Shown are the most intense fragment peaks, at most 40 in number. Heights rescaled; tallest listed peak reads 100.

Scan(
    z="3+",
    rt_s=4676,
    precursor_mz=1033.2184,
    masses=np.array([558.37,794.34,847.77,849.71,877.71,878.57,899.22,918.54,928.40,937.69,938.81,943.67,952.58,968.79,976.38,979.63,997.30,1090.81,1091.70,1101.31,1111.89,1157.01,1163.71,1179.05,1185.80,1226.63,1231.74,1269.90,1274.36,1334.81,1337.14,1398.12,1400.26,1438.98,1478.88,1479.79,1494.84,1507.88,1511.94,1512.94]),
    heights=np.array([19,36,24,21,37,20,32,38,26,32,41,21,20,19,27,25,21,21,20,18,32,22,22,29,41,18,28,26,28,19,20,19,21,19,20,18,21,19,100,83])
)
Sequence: LLSHTLLVTLAC[Propionamide]HLPNDFTPAVHASLDK
Probability correct: 35%
Observed mass: 3096.633 Da
Peak assignments:
ion	m/z
b14(2+)	794.34
a8 or y23(3+)	849.71
b8	877.71
b8 iso1	878.57
y9	937.69
y17(2+)	968.79
y11	1185.80
b12	1337.14
y14-NH3	1494.84
y14	1511.94
y14 iso1	1512.94

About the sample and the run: Derived from Ovis aries. The study examines how chronic oral bisphenol S exposure (0 or 50 µg/kg/day) affects the granulosa cell proteome of ewes on restricted or well-fed diets, in a 2x2 design with 4 pooled biological replicates per group. The sample: strain: Ile-de-France; material: granulosa cells from preovulatory follicles; fraction: gel band 4. The proteins had been digested by trypsin. Instrument used: LTQ Orbitrap Velos. The fragment scans are low resolution (about ±0.5 m/z).